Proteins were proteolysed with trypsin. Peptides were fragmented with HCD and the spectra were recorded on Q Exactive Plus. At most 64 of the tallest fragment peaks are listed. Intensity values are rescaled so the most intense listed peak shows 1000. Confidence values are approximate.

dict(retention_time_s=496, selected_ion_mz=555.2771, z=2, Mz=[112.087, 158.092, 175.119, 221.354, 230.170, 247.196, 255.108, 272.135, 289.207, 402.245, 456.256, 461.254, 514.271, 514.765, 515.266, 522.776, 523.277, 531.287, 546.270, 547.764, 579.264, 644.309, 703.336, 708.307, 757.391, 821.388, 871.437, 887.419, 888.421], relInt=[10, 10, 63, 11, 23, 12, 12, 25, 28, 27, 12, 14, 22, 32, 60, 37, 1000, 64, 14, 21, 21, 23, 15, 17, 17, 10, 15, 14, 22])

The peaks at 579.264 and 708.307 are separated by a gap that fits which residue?
The interval measures 129.043 and matches glutamate (E), residue mass 129.043.

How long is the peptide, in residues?
It has 7 residues.

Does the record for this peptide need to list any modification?
Yes, the following: a TMT 6/10/11-plex tag on the N-terminus and oxidation on M2.

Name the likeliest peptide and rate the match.
(+229.16)-SM(+15.99)DEINR - 99%

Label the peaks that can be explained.
112.09 imm. R-17; 158.09 y1-17; 175.12 y1; 230.17 cleaved tag; 272.14 y2-17; 289.21 a1; 402.25 y3; 515.27 b3-64; 523.28 p-64^2+; 531.29 y4; 546.27 p-18^2+; 579.26 b3; 644.31 b4-64; 708.31 b4; 757.39 b5-64; 821.39 b5; 871.44 b6-64

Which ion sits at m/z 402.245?
Peak at m/z 402.245, assigned y3: the last 3 residues (INR), charge 1+.

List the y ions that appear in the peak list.
y1, y3 and y4.

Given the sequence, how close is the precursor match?
By calculation the m/z is 555.2766, which means an error of +1.0 ppm.

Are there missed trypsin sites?
No missed sites.